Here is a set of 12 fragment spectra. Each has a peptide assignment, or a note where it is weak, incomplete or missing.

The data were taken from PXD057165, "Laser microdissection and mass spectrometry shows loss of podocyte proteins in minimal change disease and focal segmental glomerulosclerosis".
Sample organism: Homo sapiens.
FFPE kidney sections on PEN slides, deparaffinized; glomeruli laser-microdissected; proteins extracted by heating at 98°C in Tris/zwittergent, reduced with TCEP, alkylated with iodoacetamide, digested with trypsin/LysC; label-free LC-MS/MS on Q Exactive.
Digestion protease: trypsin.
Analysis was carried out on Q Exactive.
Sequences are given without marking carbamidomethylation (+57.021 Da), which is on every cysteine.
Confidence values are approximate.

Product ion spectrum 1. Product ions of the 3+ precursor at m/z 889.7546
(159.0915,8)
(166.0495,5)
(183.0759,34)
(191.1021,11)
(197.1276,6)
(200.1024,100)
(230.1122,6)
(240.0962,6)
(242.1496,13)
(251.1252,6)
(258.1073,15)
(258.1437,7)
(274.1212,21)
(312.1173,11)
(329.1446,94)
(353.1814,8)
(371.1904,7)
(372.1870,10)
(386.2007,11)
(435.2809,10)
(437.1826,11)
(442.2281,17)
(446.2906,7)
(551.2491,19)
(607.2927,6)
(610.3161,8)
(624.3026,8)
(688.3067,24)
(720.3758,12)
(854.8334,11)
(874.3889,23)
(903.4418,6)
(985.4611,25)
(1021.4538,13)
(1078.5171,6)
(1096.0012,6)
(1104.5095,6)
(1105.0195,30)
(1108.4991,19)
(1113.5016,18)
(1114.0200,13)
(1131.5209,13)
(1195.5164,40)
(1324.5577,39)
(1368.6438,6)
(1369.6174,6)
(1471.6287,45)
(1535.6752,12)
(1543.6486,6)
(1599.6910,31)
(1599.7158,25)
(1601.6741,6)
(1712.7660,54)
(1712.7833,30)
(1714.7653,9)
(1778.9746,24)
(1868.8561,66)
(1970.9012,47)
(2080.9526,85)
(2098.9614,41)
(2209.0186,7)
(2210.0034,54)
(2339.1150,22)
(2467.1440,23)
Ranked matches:
1. AQELQQTGVLGAFESSFWHM[Oxidation]QEK (prob. 99%)
Ions assigned:
b2: 200.1024
b3: 329.1446
y18-NH3: 2080.9526
y16: 1868.8561
y14: 1712.7660
y11: 1471.6287
y9: 1195.5164
y10: 1324.5577
b2-NH3: 183.0759
y13: 1599.6910
y17^2+: 985.4611
y5: 688.3067
y6: 874.3889
y20: 2339.1150
y4: 551.2491
b4: 442.2281
QE internal: 258.1073
LQ internal: 242.1496
y7: 1021.4538
y9-CH4SO: 1131.5209
y3-H2O: 386.2007
b3-NH3: 312.1173
Imm-W: 159.0915
QEL-H2O internal: 353.1814
QEL internal: 371.1904
y2-H2O: 258.1437
y19-NH3: 2209.0186
QE-H2O internal: 240.0962
y19-H2O^2+: 1104.5095
QT internal: 230.1122

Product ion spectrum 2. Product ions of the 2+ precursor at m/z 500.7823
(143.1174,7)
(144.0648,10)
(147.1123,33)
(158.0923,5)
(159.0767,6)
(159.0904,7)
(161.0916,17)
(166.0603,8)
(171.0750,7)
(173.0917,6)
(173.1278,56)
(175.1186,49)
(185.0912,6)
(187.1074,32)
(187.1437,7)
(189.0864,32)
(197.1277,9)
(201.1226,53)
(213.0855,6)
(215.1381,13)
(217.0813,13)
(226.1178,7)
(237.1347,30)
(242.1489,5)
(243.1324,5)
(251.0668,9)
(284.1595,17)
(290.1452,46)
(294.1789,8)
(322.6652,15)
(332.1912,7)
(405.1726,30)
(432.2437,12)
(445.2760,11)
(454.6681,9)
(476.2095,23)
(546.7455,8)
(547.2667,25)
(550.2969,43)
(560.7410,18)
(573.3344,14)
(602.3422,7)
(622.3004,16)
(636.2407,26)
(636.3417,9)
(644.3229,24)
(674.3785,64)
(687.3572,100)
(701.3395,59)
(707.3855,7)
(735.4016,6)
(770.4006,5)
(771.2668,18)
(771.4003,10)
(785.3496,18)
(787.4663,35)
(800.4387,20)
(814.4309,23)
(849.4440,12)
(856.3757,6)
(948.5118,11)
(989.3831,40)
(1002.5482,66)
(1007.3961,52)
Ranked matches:
1. SIIHGGAAFK (prob. 99%)
Ions assigned:
y7: 687.3572
a2: 173.1278
b2: 201.1226
y6: 550.2969
y1: 147.1123
y8: 800.4387
b7: 636.3417
y2: 294.1789
b8: 707.3855

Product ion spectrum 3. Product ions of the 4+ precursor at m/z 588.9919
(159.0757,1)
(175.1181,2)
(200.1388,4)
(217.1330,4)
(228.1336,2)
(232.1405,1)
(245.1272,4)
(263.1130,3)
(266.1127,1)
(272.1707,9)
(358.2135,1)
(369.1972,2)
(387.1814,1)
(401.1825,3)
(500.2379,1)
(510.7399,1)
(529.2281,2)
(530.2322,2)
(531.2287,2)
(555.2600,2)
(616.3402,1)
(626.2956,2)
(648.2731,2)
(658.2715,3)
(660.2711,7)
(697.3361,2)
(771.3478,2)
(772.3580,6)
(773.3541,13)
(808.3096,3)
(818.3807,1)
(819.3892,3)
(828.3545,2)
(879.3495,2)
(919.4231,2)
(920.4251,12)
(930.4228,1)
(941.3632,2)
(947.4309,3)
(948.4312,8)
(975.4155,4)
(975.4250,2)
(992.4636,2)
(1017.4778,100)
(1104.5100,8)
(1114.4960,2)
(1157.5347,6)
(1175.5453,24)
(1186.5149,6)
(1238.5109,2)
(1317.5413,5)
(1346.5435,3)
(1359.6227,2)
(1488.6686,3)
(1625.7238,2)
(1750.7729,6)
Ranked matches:
1. CRPGYHGFPNCQACTCDPR (prob. 90%)
Ions assigned:
y2: 272.1707
b10: 1186.5149
a8: 947.4309
y6: 808.3096
b11: 1346.5435
b6: 771.3478
b8: 975.4250
y7: 879.3495
y1: 175.1181
b7: 828.3545
y5: 648.2731
b2^2+: 159.0757

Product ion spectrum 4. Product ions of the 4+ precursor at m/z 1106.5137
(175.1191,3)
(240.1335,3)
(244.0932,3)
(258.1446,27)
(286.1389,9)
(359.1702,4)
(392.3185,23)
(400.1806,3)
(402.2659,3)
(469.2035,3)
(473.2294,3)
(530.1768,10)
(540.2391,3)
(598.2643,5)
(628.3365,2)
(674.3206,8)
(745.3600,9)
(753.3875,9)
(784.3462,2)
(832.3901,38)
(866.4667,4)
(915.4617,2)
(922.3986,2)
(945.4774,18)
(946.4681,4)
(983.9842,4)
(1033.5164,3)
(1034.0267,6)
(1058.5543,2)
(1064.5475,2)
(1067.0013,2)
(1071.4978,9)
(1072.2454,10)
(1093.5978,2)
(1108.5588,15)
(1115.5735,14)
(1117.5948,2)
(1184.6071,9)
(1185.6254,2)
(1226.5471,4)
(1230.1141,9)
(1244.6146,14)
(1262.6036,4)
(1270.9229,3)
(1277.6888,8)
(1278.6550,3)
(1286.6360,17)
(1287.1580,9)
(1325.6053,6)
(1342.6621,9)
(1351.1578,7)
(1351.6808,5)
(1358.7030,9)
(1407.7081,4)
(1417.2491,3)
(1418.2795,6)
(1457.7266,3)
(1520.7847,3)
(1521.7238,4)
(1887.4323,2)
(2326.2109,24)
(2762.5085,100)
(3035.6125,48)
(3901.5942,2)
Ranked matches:
1. AAPFNNWMESAM[Oxidation]EDLQDMFIVHTIEEIEGLISAHDQFK (prob. 45%)
2. AAPFNNWM[Oxidation]ESAMEDLQDMFIVHTIEEIEGLISAHDQFK (prob. 40%)
Ions assigned for the first candidate:
y7: 832.3901
y20: 2326.2109
y8: 945.4774
y22^2+: 1286.6360
y10: 1115.5735
y11: 1244.6146
y6: 745.3600
y5: 674.3206
y18^2+ isotope: 1034.0267
b6-NH3: 598.2643
PFN internal: 359.1702
y17^2+: 983.9842
y18^2+: 1033.5164
b3: 240.1335
y9: 1058.5543
b7-NH3: 784.3462
y16^2+: 915.4617

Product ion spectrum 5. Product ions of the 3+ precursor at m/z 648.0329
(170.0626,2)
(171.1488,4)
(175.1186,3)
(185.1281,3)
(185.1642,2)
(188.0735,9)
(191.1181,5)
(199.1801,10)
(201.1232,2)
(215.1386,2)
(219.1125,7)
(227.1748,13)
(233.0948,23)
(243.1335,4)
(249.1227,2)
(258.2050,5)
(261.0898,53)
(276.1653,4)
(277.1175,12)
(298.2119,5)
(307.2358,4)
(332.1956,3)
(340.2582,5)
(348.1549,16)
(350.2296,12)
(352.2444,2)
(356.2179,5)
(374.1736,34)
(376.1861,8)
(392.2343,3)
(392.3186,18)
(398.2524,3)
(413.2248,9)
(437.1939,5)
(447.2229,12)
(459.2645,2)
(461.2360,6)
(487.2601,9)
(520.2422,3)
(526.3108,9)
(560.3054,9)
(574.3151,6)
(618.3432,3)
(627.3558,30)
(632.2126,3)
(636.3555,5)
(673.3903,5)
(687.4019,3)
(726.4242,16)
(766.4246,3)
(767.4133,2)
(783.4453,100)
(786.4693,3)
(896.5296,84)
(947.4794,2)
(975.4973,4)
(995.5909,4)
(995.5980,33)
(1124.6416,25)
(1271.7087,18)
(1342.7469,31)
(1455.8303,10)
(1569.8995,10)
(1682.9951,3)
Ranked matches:
1. MELLIAFEVIGVTLHTR (prob. 99%)
Ions assigned:
y7: 783.4453
y8: 896.5296
b2: 261.0898
b3: 374.1736
y9: 995.5980
y12: 1342.7469
y5: 627.3558
y10: 1124.6416
a2: 233.0948
y11: 1271.7087
AFE internal: 348.1549
y6: 726.4242
LL internal: 227.1748
AFEV internal: 447.2229
FE internal: 277.1175
y13: 1455.8303
LL-CO internal: 199.1801
y3: 413.2248
y4: 526.3108
b4: 487.2601
FEV internal: 376.1861
AF internal: 219.1125
IAFE internal: 461.2360
ELL internal: 356.2179
LLI internal: 340.2582
AF-CO internal: 191.1181
y11^2+: 636.3555
LIA internal: 298.2119
y2: 276.1653
EL internal: 243.1335
IA internal: 185.1281
IAF internal: 332.1956
y7-NH3: 766.4246
y1: 175.1186
FE-CO internal: 249.1227
a4: 459.2645
TL internal: 215.1386
VT internal: 201.1232

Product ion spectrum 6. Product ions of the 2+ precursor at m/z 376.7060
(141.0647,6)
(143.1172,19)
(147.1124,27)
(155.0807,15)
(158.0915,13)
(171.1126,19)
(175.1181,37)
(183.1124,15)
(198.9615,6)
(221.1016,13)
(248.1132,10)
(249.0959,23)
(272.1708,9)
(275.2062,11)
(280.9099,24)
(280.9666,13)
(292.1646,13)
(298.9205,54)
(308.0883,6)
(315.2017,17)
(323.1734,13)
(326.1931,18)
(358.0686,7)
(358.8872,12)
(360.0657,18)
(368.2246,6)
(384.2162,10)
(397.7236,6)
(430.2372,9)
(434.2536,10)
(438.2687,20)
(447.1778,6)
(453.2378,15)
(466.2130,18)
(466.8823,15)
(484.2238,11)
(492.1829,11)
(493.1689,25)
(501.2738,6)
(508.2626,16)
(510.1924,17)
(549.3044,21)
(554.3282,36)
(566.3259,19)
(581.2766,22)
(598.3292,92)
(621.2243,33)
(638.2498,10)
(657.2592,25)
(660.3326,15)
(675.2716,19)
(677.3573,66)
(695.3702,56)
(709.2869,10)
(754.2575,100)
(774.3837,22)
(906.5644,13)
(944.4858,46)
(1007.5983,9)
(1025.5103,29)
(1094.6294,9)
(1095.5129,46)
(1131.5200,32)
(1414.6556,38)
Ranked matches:
1. GPPASAPR (prob. 99%)
Ions assigned:
y6: 598.3292
y7-H2O: 677.3573
y7: 695.3702
y1: 175.1181
b2: 155.0807
y1-NH3: 158.0915
b4: 323.1734
y4: 430.2372
y2: 272.1708
y5: 501.2738

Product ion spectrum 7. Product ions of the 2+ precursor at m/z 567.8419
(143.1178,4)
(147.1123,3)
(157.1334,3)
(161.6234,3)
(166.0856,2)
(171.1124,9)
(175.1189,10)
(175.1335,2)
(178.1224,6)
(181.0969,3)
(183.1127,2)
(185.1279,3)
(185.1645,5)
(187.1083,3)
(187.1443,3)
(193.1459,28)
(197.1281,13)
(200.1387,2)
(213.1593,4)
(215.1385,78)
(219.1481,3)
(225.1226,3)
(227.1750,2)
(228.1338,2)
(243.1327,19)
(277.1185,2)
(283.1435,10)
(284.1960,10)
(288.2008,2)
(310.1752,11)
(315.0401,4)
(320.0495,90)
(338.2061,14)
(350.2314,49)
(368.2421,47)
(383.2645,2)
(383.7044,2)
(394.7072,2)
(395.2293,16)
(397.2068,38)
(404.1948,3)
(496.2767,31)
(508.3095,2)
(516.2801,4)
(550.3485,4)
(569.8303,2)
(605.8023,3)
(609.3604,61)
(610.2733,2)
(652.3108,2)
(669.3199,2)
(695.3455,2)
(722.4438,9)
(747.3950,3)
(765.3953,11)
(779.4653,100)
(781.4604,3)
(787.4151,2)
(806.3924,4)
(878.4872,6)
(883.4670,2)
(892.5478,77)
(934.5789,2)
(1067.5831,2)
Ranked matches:
1. EILGIIVSYK (prob. 95%)
Ions assigned:
y7: 779.4653
a2: 215.1385
y8: 892.5478
y5: 609.3604
y3: 397.2068
y4: 496.2767
b2: 243.1327
b4-H2O: 395.2293
b3-H2O: 338.2061
y2: 310.1752
ILG internal: 284.1960
LG internal: 171.1124
y6: 722.4438
IV-CO internal: 185.1645
LG-CO internal: 143.1178
IV internal: 213.1593
y1: 147.1123
VS internal: 187.1083
b2-H2O: 225.1226
IL internal: 227.1750
b5-H2O: 508.3095
GIIV internal: 383.2645

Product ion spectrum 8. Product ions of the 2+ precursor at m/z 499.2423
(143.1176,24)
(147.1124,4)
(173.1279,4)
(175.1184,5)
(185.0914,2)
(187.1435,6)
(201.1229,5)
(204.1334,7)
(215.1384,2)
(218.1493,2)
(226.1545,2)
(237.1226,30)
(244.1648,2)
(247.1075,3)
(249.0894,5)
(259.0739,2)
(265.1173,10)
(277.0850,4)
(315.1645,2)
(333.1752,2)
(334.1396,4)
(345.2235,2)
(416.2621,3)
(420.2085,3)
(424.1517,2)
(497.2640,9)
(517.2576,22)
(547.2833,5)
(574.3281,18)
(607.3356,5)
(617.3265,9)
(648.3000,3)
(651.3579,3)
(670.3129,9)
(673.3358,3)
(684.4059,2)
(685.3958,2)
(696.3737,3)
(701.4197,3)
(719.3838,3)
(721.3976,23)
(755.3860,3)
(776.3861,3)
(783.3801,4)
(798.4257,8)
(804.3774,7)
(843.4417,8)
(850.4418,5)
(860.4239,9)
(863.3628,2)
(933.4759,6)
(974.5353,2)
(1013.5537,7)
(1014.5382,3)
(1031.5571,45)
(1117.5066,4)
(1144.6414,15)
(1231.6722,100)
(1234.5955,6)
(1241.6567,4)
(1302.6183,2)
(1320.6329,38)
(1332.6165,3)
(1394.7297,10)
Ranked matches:
1. M[Oxidation]EFGTAGLR (prob. 90%)
Ions assigned:
y7: 721.3976
y6: 574.3281
y1: 175.1184
y8: 850.4418
a2: 249.0894
b2: 277.0850
y4: 416.2621
b2-H2O: 259.0739
y3: 345.2235
b3: 424.1517

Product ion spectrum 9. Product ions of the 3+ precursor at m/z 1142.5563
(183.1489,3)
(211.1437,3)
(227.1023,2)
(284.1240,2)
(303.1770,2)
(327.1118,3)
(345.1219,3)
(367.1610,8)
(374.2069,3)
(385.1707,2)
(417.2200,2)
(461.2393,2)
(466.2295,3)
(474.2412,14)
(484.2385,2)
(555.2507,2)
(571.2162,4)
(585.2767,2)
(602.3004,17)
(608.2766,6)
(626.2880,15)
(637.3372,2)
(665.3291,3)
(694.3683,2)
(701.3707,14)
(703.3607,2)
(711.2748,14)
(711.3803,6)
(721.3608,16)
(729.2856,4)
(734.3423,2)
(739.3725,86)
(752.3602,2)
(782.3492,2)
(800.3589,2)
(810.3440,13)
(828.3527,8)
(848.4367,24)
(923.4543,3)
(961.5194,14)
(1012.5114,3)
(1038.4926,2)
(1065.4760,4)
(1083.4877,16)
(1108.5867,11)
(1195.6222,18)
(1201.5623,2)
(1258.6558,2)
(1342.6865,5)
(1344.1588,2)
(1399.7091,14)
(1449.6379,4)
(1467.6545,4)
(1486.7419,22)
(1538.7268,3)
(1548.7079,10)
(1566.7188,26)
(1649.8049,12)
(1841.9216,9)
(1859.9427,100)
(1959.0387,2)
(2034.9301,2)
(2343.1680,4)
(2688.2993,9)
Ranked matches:
1. HSQTTAIPSCPEGTVPLYSGFSFLFVQGNQR (prob. 99%)
Ions assigned:
y16: 1859.9427
b7: 739.3725
b15: 1566.7188
y7: 848.4367
y13: 1486.7419
y10: 1195.6222
y5: 602.3004
b7-H2O: 721.3608
b10: 1083.4877
b6: 626.2880
y12: 1399.7091
y4: 474.2412
y6: 701.3707
y8: 961.5194
y14: 1649.8049
y9: 1108.5867
b15-H2O: 1548.7079
y16-H2O: 1841.9216
a7: 711.3803
b6-H2O: 608.2766
y11: 1342.6865
b10-H2O: 1065.4760
b14-H2O: 1449.6379
y21: 2343.1680
b14: 1467.6545
PSCPE internal: 571.2162
IP internal: 211.1437
PLY internal: 374.2069
a15: 1538.7268
PSC-H2O internal: 327.1118
b9: 923.4543
PSC internal: 345.1219
IP-CO internal: 183.1489
PLYSGF internal: 665.3291
y24^2+: 1344.1588
PEG internal: 284.1240
y5-NH3: 585.2767
PEGT internal: 385.1707
b5: 555.2507
PEGTV internal: 484.2385
y3: 417.2200
PLYS internal: 461.2393
y2: 303.1770
PE internal: 227.1023

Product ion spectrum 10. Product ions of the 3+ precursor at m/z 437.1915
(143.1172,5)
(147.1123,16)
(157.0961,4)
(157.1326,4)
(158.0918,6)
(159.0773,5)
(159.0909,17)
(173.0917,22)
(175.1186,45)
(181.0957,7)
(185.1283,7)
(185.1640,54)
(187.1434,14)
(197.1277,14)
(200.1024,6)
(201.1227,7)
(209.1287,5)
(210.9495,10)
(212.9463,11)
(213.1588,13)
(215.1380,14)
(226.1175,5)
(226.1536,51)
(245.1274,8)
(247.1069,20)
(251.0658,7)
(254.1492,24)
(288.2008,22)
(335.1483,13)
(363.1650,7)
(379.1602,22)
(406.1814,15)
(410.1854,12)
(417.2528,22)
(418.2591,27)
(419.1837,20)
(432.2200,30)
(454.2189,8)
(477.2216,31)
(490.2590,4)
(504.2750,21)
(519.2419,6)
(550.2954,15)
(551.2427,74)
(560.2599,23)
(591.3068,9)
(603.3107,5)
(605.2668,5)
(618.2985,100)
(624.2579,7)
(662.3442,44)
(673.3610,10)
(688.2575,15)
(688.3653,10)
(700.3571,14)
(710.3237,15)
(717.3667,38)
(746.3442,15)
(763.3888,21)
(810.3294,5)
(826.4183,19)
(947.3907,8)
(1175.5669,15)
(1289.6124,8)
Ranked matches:
1. QYAHWM[Oxidation]AACR (prob. 90%)
Ions assigned:
y1: 175.1186
y4: 477.2216
y5-CH4SO: 560.2599
Imm-W: 159.0909
y3: 406.1814
y2: 335.1483
y7: 947.3907
y5: 624.2579
b3: 363.1650
y1-NH3: 158.0918
y6: 810.3294

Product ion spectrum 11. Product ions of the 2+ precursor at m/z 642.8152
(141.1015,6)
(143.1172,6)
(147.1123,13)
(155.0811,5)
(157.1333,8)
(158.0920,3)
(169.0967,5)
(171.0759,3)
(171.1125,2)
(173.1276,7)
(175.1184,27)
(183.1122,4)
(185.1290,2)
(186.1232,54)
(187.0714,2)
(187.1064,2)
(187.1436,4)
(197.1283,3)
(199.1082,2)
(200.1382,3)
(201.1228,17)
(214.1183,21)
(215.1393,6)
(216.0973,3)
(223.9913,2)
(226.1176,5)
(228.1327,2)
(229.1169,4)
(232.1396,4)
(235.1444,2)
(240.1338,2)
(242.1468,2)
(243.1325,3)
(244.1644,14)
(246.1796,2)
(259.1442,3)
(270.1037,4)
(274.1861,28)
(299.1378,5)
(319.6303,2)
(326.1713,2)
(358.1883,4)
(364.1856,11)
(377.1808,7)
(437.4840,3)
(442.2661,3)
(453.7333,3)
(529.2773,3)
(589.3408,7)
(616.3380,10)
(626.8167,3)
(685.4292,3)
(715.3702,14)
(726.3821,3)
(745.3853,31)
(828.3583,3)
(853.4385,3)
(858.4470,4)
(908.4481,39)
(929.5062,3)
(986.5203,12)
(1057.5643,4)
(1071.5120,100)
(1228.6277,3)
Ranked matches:
1. NVYYELNDVR (prob. 99%)
Ions assigned:
y8: 1071.5120
a2: 186.1232
y7: 908.4481
y6: 745.3853
y2: 274.1861
y1: 175.1184
b2: 214.1183
y6-H2O^2+: 364.1856
y5: 616.3380
b3: 377.1808
EL-CO internal: 215.1393
LN-CO internal: 200.1382
y1-NH3: 158.0920
EL internal: 243.1325
LN internal: 228.1327

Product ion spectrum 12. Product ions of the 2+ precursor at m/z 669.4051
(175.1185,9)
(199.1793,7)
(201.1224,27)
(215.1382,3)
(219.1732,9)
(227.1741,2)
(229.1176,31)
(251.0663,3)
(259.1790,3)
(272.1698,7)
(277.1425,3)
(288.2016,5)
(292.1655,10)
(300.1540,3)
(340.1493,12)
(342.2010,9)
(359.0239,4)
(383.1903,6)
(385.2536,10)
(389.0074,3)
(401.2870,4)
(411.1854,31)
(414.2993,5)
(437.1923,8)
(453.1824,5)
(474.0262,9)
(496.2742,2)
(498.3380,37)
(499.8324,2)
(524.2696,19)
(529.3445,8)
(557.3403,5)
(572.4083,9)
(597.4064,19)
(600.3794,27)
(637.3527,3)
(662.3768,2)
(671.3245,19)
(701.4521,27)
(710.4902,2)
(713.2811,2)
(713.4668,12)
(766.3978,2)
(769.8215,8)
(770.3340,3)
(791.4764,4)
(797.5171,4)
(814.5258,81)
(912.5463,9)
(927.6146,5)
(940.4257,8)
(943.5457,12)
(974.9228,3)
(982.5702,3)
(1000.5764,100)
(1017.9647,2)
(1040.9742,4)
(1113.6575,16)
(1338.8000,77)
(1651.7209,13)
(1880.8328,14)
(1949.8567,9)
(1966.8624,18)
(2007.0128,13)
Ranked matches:
1. [Gln->pyro-Glu]-QLDALLEALKLK (prob. 99%)
Ions assigned:
y7: 814.5258
b4: 411.1854
y6: 701.4521
b5: 524.2696
b3: 340.1493
y5: 572.4083
a4: 383.1903
y10^2+: 557.3403
y8: 927.6146
y7-NH3: 797.5171
b6: 637.3527
LDA internal: 300.1540
y9^2+: 499.8324
a5: 496.2742
b7: 766.3978